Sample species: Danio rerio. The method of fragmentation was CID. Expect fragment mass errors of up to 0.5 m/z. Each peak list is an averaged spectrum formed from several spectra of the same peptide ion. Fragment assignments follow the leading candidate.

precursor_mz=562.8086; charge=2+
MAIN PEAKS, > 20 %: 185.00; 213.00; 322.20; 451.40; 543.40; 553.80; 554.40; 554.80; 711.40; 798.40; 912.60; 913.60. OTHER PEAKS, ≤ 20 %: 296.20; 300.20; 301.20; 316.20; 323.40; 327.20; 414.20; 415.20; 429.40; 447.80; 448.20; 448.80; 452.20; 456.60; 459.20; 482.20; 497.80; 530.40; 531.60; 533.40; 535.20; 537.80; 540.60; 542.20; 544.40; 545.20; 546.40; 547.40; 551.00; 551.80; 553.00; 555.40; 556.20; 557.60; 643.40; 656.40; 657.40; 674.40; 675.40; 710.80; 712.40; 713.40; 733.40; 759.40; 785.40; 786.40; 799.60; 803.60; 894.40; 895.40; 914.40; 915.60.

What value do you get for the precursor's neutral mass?
1123.603 Da. Working: subtract the proton mass 1.00728 from the m/z, then multiply by 2.

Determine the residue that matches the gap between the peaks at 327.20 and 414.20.
The difference is 87.00, which corresponds to serine (S), residue mass 87.03.

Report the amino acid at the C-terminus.
R, arginine.

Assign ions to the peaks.
322.20 is y2 +FR | 451.40 is y3 +E | 711.40 is y5 +FL | 798.40 is y6 +S | 912.60 is y7 +N | 327.20 is b3 +VIN | 414.20 is b4 +S | 674.40 is b6 +FL | 546.40 is y4-H2O | 895.40 is y7-NH3 | 543.40 is b5-H2O | 656.40 is b6-H2O | 657.40 is b6-NH3 | 785.40 is b7-H2O | 786.40 is b7-NH3 | 533.40 is a5 | 553.80 is precursor-H2O++ | 452.20 is y3 iso1 | 675.40 is b6 iso1 | 712.40 is y5 iso1 | 799.60 is y6 iso1 | 913.60 is y7 iso1

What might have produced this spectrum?
VINSFLEFR, 0.99

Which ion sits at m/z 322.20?
At m/z 322.20 the ion is y2, which denotes the last 2 residues (FR), charge 1+.

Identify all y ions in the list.
y2, y3, y5, y6 and y7.

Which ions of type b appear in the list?
b3, b4 and b6.